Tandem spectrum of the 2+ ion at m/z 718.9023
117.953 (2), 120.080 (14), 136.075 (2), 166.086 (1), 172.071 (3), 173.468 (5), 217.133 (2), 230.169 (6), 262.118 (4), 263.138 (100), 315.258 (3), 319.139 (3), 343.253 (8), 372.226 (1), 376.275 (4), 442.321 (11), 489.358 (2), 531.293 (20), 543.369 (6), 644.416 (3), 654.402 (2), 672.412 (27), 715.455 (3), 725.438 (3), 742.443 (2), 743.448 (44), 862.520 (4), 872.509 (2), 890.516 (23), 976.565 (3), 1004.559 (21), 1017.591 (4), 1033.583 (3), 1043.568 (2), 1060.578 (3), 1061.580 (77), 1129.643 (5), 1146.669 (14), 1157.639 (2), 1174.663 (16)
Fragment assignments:
166.09  y1
263.14  y2
343.25  b1
442.32  b2
543.37  b3
672.41  b4
743.45  b5
890.52  b6
1004.56  b7
1061.58  b8
1174.66  b9
654.40  b4-H2O
725.44  b5-H2O
872.51  b6-H2O
1043.57  b8-H2O
1157.64  b9-NH3
315.26  a1
644.42  a4
715.46  a5
862.52  a6
976.57  a7
1033.58  a8
1146.67  a9
172.07  internal NG
262.12  internal FN
319.14  internal FNG
120.08  imm(F)
230.17  intact tag
Peptide: [TMT6plex]-IVTEAFNGIPF - 0.99
Modified residues: a TMT 6/10/11-plex tag on the N-terminus
Theoretical neutral mass: 1435.7914 Da
Share of listed intensity explained: 89%
Backbone bonds with an ion: 10 of 10
Cleavage: one end was not made by the enzyme
Residues whose order the peaks leave open: none

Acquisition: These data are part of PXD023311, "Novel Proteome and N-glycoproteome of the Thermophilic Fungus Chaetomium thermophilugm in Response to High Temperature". The material is from Thermochaetoides thermophila. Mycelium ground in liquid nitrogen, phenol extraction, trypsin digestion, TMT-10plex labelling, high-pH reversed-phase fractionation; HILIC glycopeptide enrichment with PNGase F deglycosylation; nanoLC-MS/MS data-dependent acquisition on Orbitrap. Recorded for this sample: strain: CGMCC 3.17990; material: mycelium; medium: CCM medium; time: 3 days growth; temperature: 30, 50 and 55 °C mixed in one TMT set; fraction: 12. Proteolysis was carried out with trypsin. The measurements used Q Exactive Plus as the mass spectrometer and HCD for fragmentation.